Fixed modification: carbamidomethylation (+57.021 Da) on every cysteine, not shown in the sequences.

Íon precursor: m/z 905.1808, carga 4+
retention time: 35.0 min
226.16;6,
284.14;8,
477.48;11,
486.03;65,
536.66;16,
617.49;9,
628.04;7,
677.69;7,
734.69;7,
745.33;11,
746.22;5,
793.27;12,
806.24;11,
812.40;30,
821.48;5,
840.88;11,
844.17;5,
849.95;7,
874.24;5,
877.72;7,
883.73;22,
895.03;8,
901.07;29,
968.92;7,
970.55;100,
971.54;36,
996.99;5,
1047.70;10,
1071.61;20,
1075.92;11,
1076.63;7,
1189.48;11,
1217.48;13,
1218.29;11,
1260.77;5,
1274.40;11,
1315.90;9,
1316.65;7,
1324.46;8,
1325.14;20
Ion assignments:
* 486.03 = y8++
* 536.66 = y9++
* 617.49 = y5
* 628.04 = b11++
* 734.69 = y13++
* 745.33 = y6
* 746.22 = y6 13C
* 793.27 = b21+++
* 812.40 = b22+++ or b14-H2O++
* 821.48 = b14++
* 849.95 = b23+++
* 883.73 = b24+++
* 895.03 = b15++
* 901.07 = p-H2O++++
* 970.55 = y8
* 971.54 = y8 13C
* 996.99 = b17++
* 1047.70 = b18++
* 1071.61 = y9
* 1075.92 = b19++
* 1189.48 = b21++
* 1217.48 = b22++
* 1274.40 = b23++
* 1315.90 = b24-H2O++
* 1324.46 = b24++
Possible sequences:
- (+42.01)-MEDAHAKDANEVCKFFGTGPEGLTPQQVETLR (85%)
- none of these (15%)
Modified residues: acetylation on the N-terminus | Elemental formula: C155H241N43O53S2 | Precursor mass error: +0.4 ppm | Share of listed intensity explained: 78% | Backbone bonds with an ion: 12 of 31 | Source protein: Calcium-transporting ATPase (sca-1, G5EEK8) | Taxon: Caenorhabditis elegans | Neutral mass: 3616.694 Da | Stretches of unproven order: M1-E11, V12-K14, F16-G17, P20-E21, P25-Q26, V28-R32

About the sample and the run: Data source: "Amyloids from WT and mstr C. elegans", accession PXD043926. Organism: Caenorhabditis elegans. Experimental condition: strain: N2; genotype: wild type; material: whole worms; time: young adult; extract: amyloid enrichment (water-recovered, NaCl-precipitated insoluble fraction). The protease used was trypsin. For these measurements the instrument was Orbitrap Fusion Lumos and fragmentation was done by HCD. Fragment masses are of low resolution, good to about 0.5 m/z.